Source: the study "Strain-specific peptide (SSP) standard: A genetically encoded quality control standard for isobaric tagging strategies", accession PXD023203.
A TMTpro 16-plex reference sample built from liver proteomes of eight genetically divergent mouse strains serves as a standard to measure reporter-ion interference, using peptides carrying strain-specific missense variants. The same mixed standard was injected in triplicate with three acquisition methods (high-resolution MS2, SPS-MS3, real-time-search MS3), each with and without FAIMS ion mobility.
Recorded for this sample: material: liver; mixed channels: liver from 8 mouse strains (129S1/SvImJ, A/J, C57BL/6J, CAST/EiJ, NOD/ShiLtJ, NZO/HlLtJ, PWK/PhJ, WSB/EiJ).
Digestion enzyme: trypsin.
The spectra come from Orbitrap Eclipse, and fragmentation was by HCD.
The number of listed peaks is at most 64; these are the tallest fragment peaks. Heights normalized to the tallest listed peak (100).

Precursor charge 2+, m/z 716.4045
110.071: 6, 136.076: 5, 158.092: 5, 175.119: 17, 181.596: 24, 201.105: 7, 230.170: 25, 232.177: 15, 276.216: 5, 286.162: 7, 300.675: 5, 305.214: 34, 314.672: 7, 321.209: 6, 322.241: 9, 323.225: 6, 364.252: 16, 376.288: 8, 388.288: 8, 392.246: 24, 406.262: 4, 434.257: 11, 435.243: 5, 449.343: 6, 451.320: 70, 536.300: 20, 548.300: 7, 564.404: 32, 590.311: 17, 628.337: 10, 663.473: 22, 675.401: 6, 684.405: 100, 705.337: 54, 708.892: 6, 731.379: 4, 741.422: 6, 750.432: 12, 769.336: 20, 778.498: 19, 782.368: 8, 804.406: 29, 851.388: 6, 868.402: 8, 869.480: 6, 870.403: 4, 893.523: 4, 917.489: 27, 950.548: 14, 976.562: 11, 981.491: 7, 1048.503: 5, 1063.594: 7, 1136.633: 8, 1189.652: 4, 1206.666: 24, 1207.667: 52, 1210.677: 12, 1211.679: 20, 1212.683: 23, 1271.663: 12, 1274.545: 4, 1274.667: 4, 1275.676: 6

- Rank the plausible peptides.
  [TMTpro]-SM[Oxidation]DDVIK[TMTpro], probability 99%

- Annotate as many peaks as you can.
  451.320 = y1 +K[TMTpro] | 564.404 = y2 +I | 663.473 = y3 +V | 778.498 = y4 +D | 893.523 = y5 +D | 392.246 = b1 +[TMTpro]-S | 769.336 = b4 +M[Oxidation]DD | 868.402 = b5 +V | 981.491 = b6 +I | 976.562 = y6-CH4SO | 590.311 = b3-CH4SO | 705.337 = b4-CH4SO | 804.406 = b5-CH4SO | 917.489 = b6-CH4SO | 364.252 = a1 | 684.405 = prec-CH4SO 2+ | 305.214 = intact tag
Likely interfering peptide: [TMTpro]-SGSMDSPMSTENNSQLR (3+), giving 175.119 = y1 | 536.300 = b3 | 731.379 = y6 | 782.368 = b5 | 1048.503 = y9